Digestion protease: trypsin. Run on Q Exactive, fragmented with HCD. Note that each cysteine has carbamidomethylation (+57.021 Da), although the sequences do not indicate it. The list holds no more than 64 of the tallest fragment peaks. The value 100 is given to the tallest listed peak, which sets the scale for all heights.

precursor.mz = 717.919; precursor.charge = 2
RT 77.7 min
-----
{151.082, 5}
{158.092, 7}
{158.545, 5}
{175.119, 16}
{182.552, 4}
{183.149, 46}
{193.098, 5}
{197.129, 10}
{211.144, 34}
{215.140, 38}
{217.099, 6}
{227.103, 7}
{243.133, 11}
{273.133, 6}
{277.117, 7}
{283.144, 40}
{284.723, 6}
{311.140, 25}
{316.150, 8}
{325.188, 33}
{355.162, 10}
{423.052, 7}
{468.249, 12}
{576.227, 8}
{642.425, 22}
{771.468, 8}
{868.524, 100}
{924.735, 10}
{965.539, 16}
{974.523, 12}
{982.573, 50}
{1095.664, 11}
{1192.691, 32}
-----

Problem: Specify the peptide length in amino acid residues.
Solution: 12 residues.

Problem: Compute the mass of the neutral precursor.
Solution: Take the m/z, subtract 1.00728, multiply what remains by 2, and you get 1433.823 Da.

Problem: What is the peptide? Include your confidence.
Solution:
  ELPLNPEQLLLR [0.99]

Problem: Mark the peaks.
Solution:
175.119 → y_1
642.425 → y_5
771.468 → y_6
868.524 → y_7
982.573 → y_8
1095.664 → y_9
1192.691 → y_10
243.133 → b_2
158.092 → y_1-NH3
965.539 → y_8-NH3
215.140 → a_2
183.149 → LP-CO internal
211.144 → LP internal
227.103 → PE internal
325.188 → PLN internal
355.162 → PEQ internal

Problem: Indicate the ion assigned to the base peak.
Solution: That peak, m/z 868.524, is y_7: the last 7 residues (PEQLLLR), charge 1+.

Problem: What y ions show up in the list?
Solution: y1, y5, y6, y7, y8, y9 and y10.

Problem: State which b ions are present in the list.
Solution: b2.